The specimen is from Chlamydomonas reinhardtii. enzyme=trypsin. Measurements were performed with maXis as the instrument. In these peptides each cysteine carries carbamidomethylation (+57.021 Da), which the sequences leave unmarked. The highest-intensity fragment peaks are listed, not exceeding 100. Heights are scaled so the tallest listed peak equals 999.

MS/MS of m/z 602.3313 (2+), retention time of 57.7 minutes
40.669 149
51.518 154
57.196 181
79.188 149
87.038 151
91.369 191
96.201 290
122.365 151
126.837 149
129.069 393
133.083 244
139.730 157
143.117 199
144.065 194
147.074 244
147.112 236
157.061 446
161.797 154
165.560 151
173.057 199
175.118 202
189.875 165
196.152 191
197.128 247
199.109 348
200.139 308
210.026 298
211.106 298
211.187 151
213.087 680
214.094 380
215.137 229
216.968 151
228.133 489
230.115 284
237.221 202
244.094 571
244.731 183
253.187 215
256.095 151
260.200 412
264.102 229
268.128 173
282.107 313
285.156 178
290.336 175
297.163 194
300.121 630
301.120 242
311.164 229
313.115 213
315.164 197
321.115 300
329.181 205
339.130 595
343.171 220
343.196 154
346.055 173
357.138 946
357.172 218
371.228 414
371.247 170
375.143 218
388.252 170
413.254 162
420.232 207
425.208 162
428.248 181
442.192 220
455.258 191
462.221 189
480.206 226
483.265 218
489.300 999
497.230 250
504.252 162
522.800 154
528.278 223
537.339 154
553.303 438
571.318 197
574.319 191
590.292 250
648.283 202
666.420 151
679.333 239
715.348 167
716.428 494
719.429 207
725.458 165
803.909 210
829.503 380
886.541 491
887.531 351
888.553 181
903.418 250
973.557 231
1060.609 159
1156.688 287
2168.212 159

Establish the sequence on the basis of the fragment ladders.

The precursor's neutral mass is 1202.648 Da, given m/z 602.3313 and charge 2+.

y-ion series, C-terminus onward, starting at 19.018 (water plus a proton):
y1 147.112: +128.094 = K
y2 260.200: +113.088 = L/I
y3 388.252: +128.052 = Q
y4 489.300: +101.048 = T
y6 716.428: +227.128 = a gap that could be A + R, or L/I + N, or Q + V
y7 829.503: +113.075 = L/I
y8 886.541: +57.038 = G
y9 973.557: +87.016 = S
Going from the last y ion to the whole peptide (MH+): 230.10 = a gap that could be E + T, or M + V

b ladder, starting at 1.007 for a proton, read from the N-terminus:
b1 144.065: +143.058 = T with the terminal +42.01
b ion 375.143: +231.078 = a gap that could be A + C(+57.02)
b ion 715.348: +340.205 = unidentified residues

Given the precursor mass, the b ion at 144.065 and the y ion at 973.557 break bonds that are 87.04 apart: S

The steps fix (ac)-TSSGL[227.128]TQLK, where a mass stands for residues that they leave open. L stands for leucine or isoleucine, which have the same mass.

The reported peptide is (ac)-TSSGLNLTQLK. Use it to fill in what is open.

227.128 = NL (calculated 227.127)
Its calculated mass is 1202.651 Da, and the precursor gives 1202.648.

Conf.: high, 99%
Identified fragments:
m/z 489.300: y4
m/z 357.138: b4-H2O
m/z 213.087: b2-H2O
m/z 300.121: b3-H2O
m/z 716.428: y6
m/z 886.541: y8
m/z 371.228: y3-NH3
m/z 260.200: y2
m/z 829.503: y7
m/z 147.112: y1
m/z 973.557: y9
m/z 375.143: b4
m/z 329.181: internal-NLT
m/z 144.065: b1
m/z 285.156: internal-GLN
m/z 388.252: y3
m/z 715.348: b7
m/z 1060.609: y10
m/z 343.196: internal-LTQ